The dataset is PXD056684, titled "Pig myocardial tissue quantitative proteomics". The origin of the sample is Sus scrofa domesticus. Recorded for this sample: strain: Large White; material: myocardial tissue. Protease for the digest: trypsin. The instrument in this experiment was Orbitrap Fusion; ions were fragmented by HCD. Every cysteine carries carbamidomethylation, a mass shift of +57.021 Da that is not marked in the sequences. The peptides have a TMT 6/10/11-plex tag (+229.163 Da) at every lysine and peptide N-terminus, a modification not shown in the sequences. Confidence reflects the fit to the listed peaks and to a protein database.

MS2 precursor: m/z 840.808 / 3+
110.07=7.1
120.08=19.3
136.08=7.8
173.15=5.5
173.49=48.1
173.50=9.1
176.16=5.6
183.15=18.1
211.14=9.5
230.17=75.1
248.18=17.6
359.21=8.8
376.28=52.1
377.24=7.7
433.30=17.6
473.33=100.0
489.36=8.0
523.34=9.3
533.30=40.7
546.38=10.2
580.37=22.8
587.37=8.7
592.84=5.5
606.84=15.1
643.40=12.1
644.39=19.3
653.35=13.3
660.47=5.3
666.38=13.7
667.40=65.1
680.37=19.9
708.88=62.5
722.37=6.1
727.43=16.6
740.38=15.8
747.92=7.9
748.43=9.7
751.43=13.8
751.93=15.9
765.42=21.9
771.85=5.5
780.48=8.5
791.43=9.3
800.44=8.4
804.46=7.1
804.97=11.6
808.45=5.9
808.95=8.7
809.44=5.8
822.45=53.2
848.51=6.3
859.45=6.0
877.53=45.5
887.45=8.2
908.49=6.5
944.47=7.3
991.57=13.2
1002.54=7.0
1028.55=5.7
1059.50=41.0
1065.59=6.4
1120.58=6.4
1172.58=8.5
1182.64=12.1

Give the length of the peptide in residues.
Residues: 16.

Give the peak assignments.
m/z 376.28: y1
m/z 523.34: y2
m/z 580.37: y3
m/z 667.40: y4
m/z 780.48: y5
m/z 877.53: y6
m/z 991.57: y7
m/z 359.21: b1
m/z 1065.59: b5
m/z 533.30: b5 2+
m/z 606.84: b6 2+
m/z 680.37: b7 2+
m/z 708.88: b8 2+
m/z 765.42: b9 2+
m/z 822.45: b10 2+
m/z 183.15: internal PI-CO
m/z 211.14: internal PI
m/z 120.08: imm F
m/z 136.08: imm Y
m/z 230.17: whole tag

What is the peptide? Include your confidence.
EAYKDFFGINPISGFK
Posterior probability: 0.99

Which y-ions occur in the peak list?
y1, y2, y3, y4, y5, y6 and y7.

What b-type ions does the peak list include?
b1, b5, b6, b7, b8, b9 and b10.